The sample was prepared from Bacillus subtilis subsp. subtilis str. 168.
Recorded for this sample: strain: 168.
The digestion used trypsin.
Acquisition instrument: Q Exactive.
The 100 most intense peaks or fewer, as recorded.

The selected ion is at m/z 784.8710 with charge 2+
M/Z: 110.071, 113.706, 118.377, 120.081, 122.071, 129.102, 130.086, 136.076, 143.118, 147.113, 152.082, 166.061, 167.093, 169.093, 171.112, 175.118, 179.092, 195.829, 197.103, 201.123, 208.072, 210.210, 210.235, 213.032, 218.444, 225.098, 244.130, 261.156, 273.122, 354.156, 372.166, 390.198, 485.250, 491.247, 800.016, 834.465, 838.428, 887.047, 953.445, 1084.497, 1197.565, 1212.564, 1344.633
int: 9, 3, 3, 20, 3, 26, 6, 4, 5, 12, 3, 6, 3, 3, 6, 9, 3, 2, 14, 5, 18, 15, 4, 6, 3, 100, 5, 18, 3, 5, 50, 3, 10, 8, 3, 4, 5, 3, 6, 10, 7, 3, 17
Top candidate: SHFLMDSLFTENK (confidence 0.99)
Formula: C70H105N17O22S
Monoisotopic mass: 1567.7341 Da
Explained intensity: 68%
Backbone bonds with an ion: 8 of 12
Source protein: 4-deoxy-L-threo-5-hexosulose-uronate ketol-isomerase (kduI, P50843)
Residues: 22-34
Neutral mass: 1567.727 Da
Stretches of unproven order: S1-H2, M5-D6, S7-F9
Fragment matches: imm(H) 110.071; imm(F) 120.081; y1-18 129.102; y1-17 130.086; y1 147.113; a2 197.103; internal SL 201.123; b2 225.098; y2-17 244.130; y2 261.156; b3-18 354.156; b3 372.166; y3 390.198; b4 485.250; y4 491.247; y7 838.428; y9 1084.497